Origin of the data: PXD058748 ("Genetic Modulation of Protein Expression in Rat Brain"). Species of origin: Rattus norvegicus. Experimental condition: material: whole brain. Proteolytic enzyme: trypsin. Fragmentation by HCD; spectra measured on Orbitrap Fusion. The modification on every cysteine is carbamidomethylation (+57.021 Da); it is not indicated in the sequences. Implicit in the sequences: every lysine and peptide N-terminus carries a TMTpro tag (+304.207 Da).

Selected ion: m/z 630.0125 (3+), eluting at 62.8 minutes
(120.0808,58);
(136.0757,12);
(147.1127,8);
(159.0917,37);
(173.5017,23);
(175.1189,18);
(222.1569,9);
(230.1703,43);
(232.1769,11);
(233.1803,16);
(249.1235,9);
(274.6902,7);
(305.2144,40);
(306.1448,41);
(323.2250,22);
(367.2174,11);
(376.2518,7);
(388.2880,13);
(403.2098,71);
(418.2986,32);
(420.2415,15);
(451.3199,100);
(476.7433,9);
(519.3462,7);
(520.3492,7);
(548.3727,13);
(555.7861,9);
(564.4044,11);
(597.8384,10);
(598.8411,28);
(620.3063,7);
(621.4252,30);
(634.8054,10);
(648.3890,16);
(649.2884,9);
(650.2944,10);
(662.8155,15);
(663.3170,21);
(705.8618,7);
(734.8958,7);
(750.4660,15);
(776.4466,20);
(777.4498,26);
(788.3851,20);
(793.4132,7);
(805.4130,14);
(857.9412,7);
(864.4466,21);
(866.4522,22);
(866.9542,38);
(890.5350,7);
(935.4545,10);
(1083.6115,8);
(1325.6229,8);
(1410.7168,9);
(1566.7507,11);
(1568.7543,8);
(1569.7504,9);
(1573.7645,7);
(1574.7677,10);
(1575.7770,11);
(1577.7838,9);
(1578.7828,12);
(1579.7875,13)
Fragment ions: 451.3199 [y1]; 564.4044 [y2]; 621.4252 [y3]; 750.4660 [y4]; 1083.6115 [y6]; 734.8958 [y9(2+)]; 420.2415 [b1]; 805.4130 [b4]; 403.2098 [b4(2+)]; 476.7433 [b5(2+)]; 662.8155 [b8(2+)]; 788.3851 [b4-NH3]; 935.4545 [b5-NH3]; 120.0808 [imm(F)]; 159.0917 [imm(W)]; 305.2144 [cleaved tag]; 663.3170 [b8(2+) iso1]
Peptide call: DRNDFWEGIK 99%
Formula: C73[13C]14H132N18[15N]4O24
Monoisotopic mass: 1887.0136 Da
Mass error: +1.1 ppm
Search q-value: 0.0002
From protein: WD repeat-containing protein 44 (Wdr44, Q9R037)
Residues: 823-832
Species: Rattus norvegicus
Precursor neutral mass: 1887.016 Da
Residues the ladder does not order: R2-D4